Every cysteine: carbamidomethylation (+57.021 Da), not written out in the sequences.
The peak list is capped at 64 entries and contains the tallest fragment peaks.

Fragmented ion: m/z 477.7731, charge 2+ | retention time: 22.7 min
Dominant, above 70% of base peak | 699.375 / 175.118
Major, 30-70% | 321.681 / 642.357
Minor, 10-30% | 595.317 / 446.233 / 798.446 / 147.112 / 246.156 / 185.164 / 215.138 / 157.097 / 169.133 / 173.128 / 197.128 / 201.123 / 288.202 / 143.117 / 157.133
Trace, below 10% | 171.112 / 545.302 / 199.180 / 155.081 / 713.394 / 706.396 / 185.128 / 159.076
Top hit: GVVGPVAEAR, probability 99%
PTMs: none
Molecular formula: C41H71N13O13
Mass error: +2.3 ppm
Share of listed intensity explained: 72%
Bonds covered: 7 of 9
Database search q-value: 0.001
Precursor neutral mass: 953.532 Da
Residues whose order the peaks leave open: G1-V2, A7-E8
Labelled peaks: 175.12 [y1]; 246.16 [y2]; 446.23 [y4]; 545.30 [y5]; 642.36 [y6]; 321.68 [y6++]; 699.38 [y7]; 798.45 [y8]; 157.10 [b2]; 143.12 [internal VA-CO]; 155.08 [internal GP]; 169.13 [internal PV-CO]; 171.11 [internal VA]; 197.13 [internal PV]

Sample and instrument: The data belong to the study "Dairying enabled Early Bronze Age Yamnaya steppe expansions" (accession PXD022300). Sample details: organism: Homo sapiens; material: dental calculus (ancient). Protein cleavage by trypsin. Acquisition was done on Q Exactive HF.